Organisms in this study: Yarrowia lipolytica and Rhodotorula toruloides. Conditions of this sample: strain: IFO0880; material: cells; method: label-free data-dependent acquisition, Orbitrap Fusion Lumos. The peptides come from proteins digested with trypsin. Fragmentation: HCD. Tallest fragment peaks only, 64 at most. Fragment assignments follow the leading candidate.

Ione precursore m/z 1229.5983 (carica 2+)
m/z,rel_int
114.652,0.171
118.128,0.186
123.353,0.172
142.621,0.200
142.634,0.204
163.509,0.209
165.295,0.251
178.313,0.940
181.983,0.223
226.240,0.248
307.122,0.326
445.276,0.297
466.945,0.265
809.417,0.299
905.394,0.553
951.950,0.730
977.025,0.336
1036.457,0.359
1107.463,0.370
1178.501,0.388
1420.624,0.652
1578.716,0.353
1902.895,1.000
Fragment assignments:
| m/z | ion |
|---|---|
| 1902.90 | y18 |
| 951.95 | y18²⁺ |
| 1420.62 | y13 |
| 905.39 | y8 |
| 1178.50 | y11 |
| 1107.46 | y10 |
| 1036.46 | y9 |
| 1578.72 | y15 |
Potential peptides: {"VTINQPNLSALEAAMAENEETGR": "fairly high"}
Formula: C101H168N30O39S; Precursor error: +0.6 ppm; Bonds covered: 7 of 22; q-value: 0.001; Observed mass: 2457.182 Da; Residues the ladder does not order: V1-Q5, P6-L8, S9-A10, L11-E12, A16-R23